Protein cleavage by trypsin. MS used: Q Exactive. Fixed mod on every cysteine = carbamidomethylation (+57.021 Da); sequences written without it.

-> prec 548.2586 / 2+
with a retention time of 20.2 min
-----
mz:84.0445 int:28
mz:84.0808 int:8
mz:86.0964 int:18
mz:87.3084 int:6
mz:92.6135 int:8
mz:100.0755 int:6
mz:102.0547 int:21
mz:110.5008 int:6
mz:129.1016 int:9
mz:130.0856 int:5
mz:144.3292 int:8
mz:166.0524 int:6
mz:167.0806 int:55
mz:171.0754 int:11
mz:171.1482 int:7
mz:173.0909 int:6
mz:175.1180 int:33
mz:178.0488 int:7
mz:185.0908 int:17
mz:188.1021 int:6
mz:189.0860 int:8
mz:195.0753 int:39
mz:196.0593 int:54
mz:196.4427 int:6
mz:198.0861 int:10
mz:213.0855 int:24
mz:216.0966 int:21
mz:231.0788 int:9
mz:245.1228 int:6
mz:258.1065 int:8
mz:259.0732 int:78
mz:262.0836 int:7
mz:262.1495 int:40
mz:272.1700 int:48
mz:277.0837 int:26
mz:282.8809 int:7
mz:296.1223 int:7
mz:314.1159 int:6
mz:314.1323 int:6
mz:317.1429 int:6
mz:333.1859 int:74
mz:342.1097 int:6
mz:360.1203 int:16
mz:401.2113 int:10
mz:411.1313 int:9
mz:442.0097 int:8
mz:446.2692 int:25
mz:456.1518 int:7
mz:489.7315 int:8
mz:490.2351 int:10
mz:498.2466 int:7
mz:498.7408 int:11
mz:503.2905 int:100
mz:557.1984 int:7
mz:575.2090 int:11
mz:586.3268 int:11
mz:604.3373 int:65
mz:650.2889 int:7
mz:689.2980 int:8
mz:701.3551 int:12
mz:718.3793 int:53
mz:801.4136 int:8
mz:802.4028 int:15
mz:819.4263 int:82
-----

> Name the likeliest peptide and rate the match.
#1 EM[Oxidation]TNTGLASR - 0.99

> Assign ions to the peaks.
84.04 is imm(E-H2O); 86.10 is imm(L/I); 102.05 is a1; 175.12 is y1; 188.10 is int TN-CO; 198.09 is int TN-H2O; 213.09 is b2-CH4SO; 216.10 is int TN; 245.12 is y2-NH3; 259.07 is b2-H2O; 262.15 is y2; 277.08 is b2; 314.13 is b3-CH4SO; 317.14 is int TNT; 333.19 is y3; 360.12 is b3-H2O; 401.21 is y8-H2O^2; 446.27 is y4; 503.29 is y5; 575.21 is b5-H2O; 586.33 is y6-H2O; 604.34 is y6; 701.36 is y7-NH3; 718.38 is y7; 801.41 is y8-H2O; 802.40 is y8-NH3; 819.43 is y8